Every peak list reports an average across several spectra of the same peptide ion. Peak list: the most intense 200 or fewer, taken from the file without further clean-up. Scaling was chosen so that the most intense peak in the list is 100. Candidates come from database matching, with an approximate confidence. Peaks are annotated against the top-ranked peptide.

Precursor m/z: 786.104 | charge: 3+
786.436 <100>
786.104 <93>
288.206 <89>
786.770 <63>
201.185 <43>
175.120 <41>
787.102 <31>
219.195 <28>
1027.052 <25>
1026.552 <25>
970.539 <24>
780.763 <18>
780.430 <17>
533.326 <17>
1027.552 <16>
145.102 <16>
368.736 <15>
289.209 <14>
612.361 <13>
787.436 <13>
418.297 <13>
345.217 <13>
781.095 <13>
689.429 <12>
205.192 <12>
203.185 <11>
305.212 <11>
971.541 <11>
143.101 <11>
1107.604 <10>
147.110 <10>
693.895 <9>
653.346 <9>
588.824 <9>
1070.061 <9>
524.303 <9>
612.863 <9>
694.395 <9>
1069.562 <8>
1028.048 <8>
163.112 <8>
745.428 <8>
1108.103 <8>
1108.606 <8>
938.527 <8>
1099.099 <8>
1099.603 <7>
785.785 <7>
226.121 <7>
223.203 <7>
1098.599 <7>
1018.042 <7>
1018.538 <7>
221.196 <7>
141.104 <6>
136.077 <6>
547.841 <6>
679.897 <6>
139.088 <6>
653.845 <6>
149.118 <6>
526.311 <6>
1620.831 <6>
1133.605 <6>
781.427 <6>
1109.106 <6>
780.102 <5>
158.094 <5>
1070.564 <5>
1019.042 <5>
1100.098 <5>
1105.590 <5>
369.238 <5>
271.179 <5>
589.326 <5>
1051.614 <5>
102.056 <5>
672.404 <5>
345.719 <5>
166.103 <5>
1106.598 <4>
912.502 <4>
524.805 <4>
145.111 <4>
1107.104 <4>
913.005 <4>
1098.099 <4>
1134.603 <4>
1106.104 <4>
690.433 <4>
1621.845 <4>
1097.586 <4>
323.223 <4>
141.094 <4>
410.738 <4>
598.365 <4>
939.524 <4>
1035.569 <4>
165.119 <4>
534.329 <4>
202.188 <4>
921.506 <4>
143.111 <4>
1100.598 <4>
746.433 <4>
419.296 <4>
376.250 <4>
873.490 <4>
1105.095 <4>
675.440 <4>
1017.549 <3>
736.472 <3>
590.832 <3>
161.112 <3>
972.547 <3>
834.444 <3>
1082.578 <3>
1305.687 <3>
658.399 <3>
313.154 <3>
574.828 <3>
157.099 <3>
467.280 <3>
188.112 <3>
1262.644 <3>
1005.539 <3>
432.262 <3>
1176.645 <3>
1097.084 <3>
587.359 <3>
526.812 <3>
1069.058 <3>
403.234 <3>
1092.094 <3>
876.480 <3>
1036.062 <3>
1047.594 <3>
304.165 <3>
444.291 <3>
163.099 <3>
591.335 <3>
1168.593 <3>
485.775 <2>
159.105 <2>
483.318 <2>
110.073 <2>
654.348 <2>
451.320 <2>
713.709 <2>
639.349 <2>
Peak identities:
| m/z | ion |
|---|---|
| 175.12 | y1 +R |
| 288.21 | y2 +L |
| 403.23 | y3 +D |
| 587.36 | y5 +AI |
| 658.40 | y6 +A |
| 745.43 | y7 +S |
| 873.49 | y8 +Q |
| 970.54 | y9 +P |
| 485.78 | y9²⁺ |
| 1133.61 | y10 +Y |
| 1262.64 | y11 +E |
| 912.50 | y13²⁺ +K[iTRAQ8plex]E |
| 418.30 | b1 +[iTRAQ8plex]-I |
| 533.33 | b2 +D |
| 483.32 | b3²⁺ +K[iTRAQ8plex] |
| 547.84 | b4²⁺ +E |
| 612.36 | b5²⁺ +E |
| 693.90 | b6²⁺ +Y |
| 158.09 | y1-NH3 |
| 271.18 | y2-NH3 |
| 876.48 | b10-H2O²⁺ |
| 1026.55 | b13-NH3²⁺ |
| 780.10 | prec-H2O³⁺ |
| 780.43 | prec-NH3³⁺ |
| 786.10 | prec³⁺ |
| 226.12 | internal-PQ |
| 313.15 | internal-PQS |
| 102.06 | Imm-E |
| 136.08 | Imm-Y |
| 305.21 | whole tag |
| 289.21 | y2+i |
| 419.30 | b1+i |
| 534.33 | b2+i |
| 612.86 | b5²⁺+i |
| 694.40 | b6²⁺+i |
| 746.43 | y7+i |
| 780.76 | prec-NH3³⁺+i |
| 781.10 | prec-NH3³⁺+2i |
| 781.43 | prec-NH3³⁺+3i |
| 786.44 | prec³⁺+i |
| 786.77 | prec³⁺+2i |
| 787.10 | prec³⁺+3i |
| 913.01 | y13²⁺+i |
| 971.54 | y9+i |
| 972.55 | y9+2i |
| 1027.05 | b13-NH3²⁺+i |
| 1027.55 | b13-NH3²⁺+2i |
| 1028.05 | b13-NH3²⁺+3i |
| 1134.60 | y10+i |
Call: [iTRAQ8plex]-IDK[iTRAQ8plex]EEYPQSAAIDLR (0.99)
Elemental formula: C90[13C]14H170N26[15N]2O33 | Bond coverage: 13 of 14

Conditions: The sample analysed here came from Escherichia coli. Acquired with HCD fragmentation.